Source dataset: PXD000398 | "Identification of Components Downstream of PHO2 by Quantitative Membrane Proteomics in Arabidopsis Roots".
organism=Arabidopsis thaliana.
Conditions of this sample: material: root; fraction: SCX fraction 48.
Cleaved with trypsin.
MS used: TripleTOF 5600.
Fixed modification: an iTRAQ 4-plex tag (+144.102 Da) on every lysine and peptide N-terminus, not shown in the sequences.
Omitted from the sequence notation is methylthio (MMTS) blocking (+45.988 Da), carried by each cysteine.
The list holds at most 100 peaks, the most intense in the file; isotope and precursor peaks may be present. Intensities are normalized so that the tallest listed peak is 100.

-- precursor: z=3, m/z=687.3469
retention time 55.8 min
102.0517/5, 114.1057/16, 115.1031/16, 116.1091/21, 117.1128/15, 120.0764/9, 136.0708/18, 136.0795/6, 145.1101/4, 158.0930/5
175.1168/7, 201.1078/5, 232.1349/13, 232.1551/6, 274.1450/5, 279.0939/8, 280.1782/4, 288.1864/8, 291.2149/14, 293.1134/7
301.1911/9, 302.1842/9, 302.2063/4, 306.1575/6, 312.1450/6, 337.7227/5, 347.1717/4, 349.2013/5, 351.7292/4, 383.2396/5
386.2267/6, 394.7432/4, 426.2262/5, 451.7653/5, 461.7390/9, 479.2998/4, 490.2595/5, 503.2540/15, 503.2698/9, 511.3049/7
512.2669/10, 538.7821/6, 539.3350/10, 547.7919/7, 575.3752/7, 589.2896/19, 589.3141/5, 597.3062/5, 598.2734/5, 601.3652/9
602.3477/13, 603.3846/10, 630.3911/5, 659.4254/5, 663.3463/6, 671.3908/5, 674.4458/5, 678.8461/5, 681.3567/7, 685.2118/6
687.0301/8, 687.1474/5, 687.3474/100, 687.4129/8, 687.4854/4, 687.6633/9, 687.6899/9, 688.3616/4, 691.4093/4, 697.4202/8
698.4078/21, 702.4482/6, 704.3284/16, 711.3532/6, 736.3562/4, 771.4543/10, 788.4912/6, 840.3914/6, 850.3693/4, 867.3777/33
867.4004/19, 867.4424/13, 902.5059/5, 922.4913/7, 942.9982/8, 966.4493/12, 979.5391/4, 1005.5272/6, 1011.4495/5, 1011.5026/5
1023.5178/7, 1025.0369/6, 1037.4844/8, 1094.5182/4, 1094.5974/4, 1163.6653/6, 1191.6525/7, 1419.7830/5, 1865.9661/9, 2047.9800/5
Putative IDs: {"KGEVCATAVYDLEDGR": "confident, 99%"}
Modifications: only the fixed ones
Theoretical neutral mass: 2058.9958 Da
Mass error: +11.2 ppm
Bond coverage: 11 of 15
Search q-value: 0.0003
Order taken from the database: K1-E3, L12-E13, D14-G15
Explained peaks: 867.3777 = y7 | 116.1091 = tag reporter | 589.2896 = y5 | 114.1057 = tag reporter | 115.1031 = tag reporter | 704.3284 = y6 | 117.1128 = tag reporter | 503.2540 = b7-H2O^2 | 966.4493 = y8 | 512.2669 = b7^2 | 302.1842 = b3^2 | 461.7390 = b6^2 | 1037.4844 = y9 | 1023.5178 = b7 | 575.3752 = a3 | 175.1168 = y1 | 547.7919 = b8^2 | 922.4913 = b6 | 702.4482 = b4 | 1005.5272 = b7-H2O | 538.7821 = b8-H2O^2 | 158.0930 = y1-NH3 | 674.4458 = a4 | 426.2262 = b5^2 | 597.3062 = b9^2 | 678.8461 = b10^2 | 347.1717 = y3 | 351.7292 = b4^2 | 145.1101 = whole tag | 736.3562 = b11^2 | 850.3693 = y7-NH3